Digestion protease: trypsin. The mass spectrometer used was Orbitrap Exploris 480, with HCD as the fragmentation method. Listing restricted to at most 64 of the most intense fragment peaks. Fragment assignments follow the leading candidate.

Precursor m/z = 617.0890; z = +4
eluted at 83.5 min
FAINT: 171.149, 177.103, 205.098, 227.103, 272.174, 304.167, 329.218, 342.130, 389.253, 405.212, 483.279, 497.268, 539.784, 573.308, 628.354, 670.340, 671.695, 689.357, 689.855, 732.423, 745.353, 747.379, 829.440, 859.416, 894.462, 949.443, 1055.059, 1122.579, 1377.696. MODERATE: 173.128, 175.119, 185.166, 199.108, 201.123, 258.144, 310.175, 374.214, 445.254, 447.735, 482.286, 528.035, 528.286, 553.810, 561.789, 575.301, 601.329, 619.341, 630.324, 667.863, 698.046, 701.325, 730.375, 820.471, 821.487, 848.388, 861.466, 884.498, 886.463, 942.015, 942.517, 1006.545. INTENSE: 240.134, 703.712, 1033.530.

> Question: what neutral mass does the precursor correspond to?
Evaluating 4 × (m/z − 1.00728) gives 2464.327 Da.

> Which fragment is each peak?
175.119 [y1], 240.134 [b3-H2O], 258.144 [b3], 310.175 [y5++], 342.130 [int(PED)], 482.286 [y4], 619.341 [y5], 628.354 [y16+++], 703.712 [y18+++], 732.423 [y6], 820.471 [y14++], 861.466 [y7], 884.498 [y15++], 942.015 [y16++], 942.517 [y8-H2O], 1006.545 [y17++], 1055.059 [y18++]

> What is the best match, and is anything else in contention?
ASVVPEDQPLRLEAVEIHHGIR
Certainty: 0.99
Another precursor seems to contribute: LVPGRHDIAFVEFENDGQAGAAR, charge 4, m/z 618.06; its peaks: 374.214 [y4], 445.254 [y5], 573.308 [y6], 745.353 [y8]